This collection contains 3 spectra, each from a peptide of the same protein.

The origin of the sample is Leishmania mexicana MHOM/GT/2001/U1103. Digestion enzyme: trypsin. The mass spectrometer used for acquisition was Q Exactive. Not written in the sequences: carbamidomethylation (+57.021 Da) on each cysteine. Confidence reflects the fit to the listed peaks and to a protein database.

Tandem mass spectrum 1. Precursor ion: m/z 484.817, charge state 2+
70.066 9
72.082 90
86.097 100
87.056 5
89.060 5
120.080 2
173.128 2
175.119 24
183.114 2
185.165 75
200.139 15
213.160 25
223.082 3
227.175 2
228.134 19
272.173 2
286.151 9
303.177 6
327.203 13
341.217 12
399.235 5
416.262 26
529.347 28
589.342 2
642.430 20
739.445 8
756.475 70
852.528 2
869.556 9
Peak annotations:
  86.097 Imm-L/I
  72.082 Imm-V
  185.165 a2
  756.475 y6
  529.347 y4
  416.262 y3
  213.160 b2
  175.119 y1
  642.430 y5
  228.134 internal LN
  200.139 internal LN-CO
  327.203 b3
  341.217 internal LNL
  286.151 y2-NH3
  869.556 y7
  739.445 y6-NH3
  303.177 y2
  87.056 Imm-N
  399.235 y3-NH3
  852.528 y7-NH3
  227.175 internal LL
Best hit: VLNLLLQR, 99%

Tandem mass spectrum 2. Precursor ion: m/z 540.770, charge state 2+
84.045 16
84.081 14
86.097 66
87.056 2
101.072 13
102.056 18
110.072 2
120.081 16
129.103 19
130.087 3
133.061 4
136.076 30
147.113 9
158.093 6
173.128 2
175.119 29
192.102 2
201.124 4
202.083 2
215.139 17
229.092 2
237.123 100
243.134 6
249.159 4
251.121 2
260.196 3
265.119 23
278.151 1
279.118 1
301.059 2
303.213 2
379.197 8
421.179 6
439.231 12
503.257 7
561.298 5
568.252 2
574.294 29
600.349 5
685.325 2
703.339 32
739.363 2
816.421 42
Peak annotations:
  237.123 a2
  86.097 Imm-L/I
  816.421 y7
  703.339 y6
  136.076 Imm-Y
  574.294 y5
  175.119 y1
  265.119 b2
  102.056 Imm-E
  215.139 internal LE-CO
  84.045 Imm-E-H2O
  101.072 Imm-Q
  503.257 y4
  243.134 internal LE
  158.093 y1-NH3
  685.325 y6-H2O
Best hit: TYLEAAQER, 99%

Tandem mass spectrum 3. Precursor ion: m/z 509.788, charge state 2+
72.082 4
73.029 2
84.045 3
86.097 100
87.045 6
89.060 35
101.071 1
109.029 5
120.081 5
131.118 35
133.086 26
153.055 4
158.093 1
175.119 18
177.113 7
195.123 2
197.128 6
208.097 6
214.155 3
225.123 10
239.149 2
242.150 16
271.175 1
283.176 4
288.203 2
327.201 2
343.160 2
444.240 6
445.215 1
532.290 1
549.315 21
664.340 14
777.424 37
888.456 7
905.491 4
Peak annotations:
  86.097 Imm-L/I
  777.424 y6
  549.315 y4
  175.119 y1
  242.150 b2
  664.340 y5
  225.123 b2-NH3
  888.456 y7-NH3
  444.240 y7-H2O++
  120.081 Imm-F
  905.491 y7
  84.045 Imm-Q-NH3
  214.155 a2
  288.203 y2
  343.160 internal LDN
  271.175 y2-NH3
  532.290 y4-NH3
  101.071 Imm-Q
  158.093 y1-NH3
Best hit: LQLDNFLR, 99%

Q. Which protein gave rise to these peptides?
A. Clathrin heavy chain (LMXM_36_1630, E9AST4).